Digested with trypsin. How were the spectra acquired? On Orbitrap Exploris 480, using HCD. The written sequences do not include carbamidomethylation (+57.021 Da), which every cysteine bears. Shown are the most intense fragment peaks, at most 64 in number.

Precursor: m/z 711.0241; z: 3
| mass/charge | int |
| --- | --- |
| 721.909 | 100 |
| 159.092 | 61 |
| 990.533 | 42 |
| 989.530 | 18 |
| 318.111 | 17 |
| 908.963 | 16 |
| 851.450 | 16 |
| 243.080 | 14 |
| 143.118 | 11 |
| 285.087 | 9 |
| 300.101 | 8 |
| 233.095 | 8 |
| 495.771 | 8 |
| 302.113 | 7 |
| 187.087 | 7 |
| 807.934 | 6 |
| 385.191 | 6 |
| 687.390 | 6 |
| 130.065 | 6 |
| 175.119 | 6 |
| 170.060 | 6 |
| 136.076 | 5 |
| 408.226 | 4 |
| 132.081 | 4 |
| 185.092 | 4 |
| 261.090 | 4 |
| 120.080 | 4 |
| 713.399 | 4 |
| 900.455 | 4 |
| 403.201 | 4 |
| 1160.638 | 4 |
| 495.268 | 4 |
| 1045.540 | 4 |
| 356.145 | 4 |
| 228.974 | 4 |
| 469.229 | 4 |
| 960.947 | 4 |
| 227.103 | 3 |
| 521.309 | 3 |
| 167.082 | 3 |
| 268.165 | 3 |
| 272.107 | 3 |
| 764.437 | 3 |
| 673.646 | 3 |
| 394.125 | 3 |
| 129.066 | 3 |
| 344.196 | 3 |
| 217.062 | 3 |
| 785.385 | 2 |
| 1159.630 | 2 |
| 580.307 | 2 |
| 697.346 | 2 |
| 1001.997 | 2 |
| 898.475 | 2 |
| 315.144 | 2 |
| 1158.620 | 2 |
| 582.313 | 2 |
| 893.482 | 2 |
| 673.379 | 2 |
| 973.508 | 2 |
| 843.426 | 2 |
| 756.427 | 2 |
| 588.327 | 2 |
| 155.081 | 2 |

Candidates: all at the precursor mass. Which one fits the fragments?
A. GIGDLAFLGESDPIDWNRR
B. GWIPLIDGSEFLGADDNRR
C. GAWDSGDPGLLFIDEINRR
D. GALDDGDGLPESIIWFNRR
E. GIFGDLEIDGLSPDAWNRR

Choose C, GAWDSGDPGLLFIDEINRR. b and y ions matched to peaks: 2 for A, 1 for B, 12 for C, 3 for D and 1 for E.

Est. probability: 99%
Fragment ions: 721.909 y(12)++, 159.092 W immonium, 908.963 y(16)++, 851.450 y(15)++, 302.113 int. WD, 807.934 y(14)++, 687.390 y(5), 175.119 y(1), 120.080 F immonium, 713.399 y(12)-NH3++, 900.455 y(16)-NH3++, 1045.540 y(8)-NH3, 268.165 int. PGL, 129.066 b(2), 344.196 y(5)++, 785.385 y(6)-NH3, 1001.997 y(17)++, 898.475 y(7)-NH3, 315.144 b(3), 1158.620 y(9)-NH3, 673.379 y(11)++, 588.327 y(9)++, 155.081 int. PG
Probably co-isolated: EMGIPEELLNFK (2+), giving 261.090 b(2), 318.111 b(3), 408.226 y(3), 521.309 y(4), 989.530 y(8), 1159.630 y(10)